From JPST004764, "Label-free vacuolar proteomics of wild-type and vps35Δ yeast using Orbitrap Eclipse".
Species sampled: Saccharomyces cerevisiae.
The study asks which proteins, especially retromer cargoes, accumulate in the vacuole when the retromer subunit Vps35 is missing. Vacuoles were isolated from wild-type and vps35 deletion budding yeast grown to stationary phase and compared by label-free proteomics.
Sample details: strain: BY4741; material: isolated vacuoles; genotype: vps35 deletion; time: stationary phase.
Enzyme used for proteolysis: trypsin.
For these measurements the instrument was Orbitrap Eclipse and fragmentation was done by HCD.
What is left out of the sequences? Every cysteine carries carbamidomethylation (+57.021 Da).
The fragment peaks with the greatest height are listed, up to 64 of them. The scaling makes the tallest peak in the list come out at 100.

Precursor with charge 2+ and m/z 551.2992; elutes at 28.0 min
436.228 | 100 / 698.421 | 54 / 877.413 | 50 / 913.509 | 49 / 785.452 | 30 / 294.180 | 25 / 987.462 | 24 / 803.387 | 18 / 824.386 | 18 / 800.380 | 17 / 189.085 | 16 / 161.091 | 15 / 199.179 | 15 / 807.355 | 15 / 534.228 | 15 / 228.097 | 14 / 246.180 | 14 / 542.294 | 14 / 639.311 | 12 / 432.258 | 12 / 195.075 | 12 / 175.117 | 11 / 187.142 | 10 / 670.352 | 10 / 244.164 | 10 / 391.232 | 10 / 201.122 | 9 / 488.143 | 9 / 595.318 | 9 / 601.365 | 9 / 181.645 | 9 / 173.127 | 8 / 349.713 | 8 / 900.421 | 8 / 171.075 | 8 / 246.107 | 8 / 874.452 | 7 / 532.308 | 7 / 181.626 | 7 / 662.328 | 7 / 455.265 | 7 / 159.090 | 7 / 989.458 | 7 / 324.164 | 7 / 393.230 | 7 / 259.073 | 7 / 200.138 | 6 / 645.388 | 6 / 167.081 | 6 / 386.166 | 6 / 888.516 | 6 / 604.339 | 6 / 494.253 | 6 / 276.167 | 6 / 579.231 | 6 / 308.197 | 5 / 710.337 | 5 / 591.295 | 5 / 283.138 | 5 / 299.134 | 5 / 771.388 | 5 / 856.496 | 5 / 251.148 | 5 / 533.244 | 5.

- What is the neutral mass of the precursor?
  It is 1100.584 Da, since (m/z − 1.00728) × 2 gives that value.

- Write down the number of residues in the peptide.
  The peptide is 11 residues long.

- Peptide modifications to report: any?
  No.

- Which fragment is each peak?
  244.164	y2
391.232	y3
601.365	y5
698.421	y6
349.713	y6^2+
785.452	y7
393.230	y7^2+
856.496	y8
913.509	y9
189.085	b2
246.107	b3
171.075	b2-H2O
228.097	b3-H2O
299.134	b4-H2O
386.166	b5-H2O
161.091	a2
542.294	precursor-H2O^2+
308.197	int. PPI
455.265	int. PPIF

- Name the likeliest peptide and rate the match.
  STGASPPIFPK
Est. probability: 0.99

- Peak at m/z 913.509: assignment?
  m/z 913.509 is assigned as y9, that is, the last 9 residues (GASPPIFPK), charge 1+.

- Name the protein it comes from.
  Putative zinc metalloproteinase YIL108W (YIL108W, P40483), residues 357 to 367.